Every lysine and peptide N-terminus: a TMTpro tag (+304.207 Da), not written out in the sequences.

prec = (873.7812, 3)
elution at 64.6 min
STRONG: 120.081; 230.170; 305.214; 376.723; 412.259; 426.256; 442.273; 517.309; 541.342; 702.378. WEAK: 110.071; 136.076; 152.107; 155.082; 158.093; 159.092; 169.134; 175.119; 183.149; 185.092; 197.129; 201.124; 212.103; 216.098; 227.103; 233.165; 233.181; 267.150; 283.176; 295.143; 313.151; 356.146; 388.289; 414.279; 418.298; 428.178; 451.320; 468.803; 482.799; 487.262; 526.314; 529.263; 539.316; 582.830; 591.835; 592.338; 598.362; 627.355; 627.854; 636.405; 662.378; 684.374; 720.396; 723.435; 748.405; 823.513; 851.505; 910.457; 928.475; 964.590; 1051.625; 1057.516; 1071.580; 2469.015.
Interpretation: HVGPGVLSMANAGPNTNGSQFFI, probability 0.99
Modifications: only the fixed ones
Molecular formula: C110[13C]7H180N30[15N]2O34S
Error: -0.7 ppm
Intensity explained: 60%
Cleavages seen: 11 of 22
Protein: Peptidyl-prolyl cis-trans isomerase F, mitochondrial (PPIF, P30405)
Residues: 134-156
Taxon: Homo sapiens
Measured neutral mass: 2618.322 Da
Termini: one end was not made by the enzyme
Interpreted peaks:
m/z 110.071: immonium H
m/z 120.081: immonium F
m/z 155.082: internal-GP
m/z 201.124: internal-LS
m/z 212.103: internal-PN
m/z 216.098: internal-NT
m/z 267.150: internal-FF-CO
m/z 295.143: internal-FF
m/z 305.214: intact tag
m/z 313.151: internal-PNT
m/z 376.723: b5++
m/z 414.279: a1
m/z 426.256: b6++
m/z 442.273: b1
m/z 482.799: b7++
m/z 517.309: b8-H2O++
m/z 526.314: b8++
m/z 541.342: b2
m/z 582.830: b9-H2O++
m/z 591.835: b9++
m/z 592.338: b9++ M+1
m/z 598.362: b3
m/z 627.355: b10++
m/z 627.854: b10++ M+1
m/z 684.374: b11++
m/z 748.405: b13++
m/z 823.513: a6
m/z 851.505: b6
m/z 964.590: b7
m/z 1051.625: b8

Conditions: The sample analysed here came from Homo sapiens. Sample conditions: strain: LNCaP; material: nuclear lysate. Digested with trypsin. Instrument: Orbitrap Exploris 480 (fragmentation by HCD).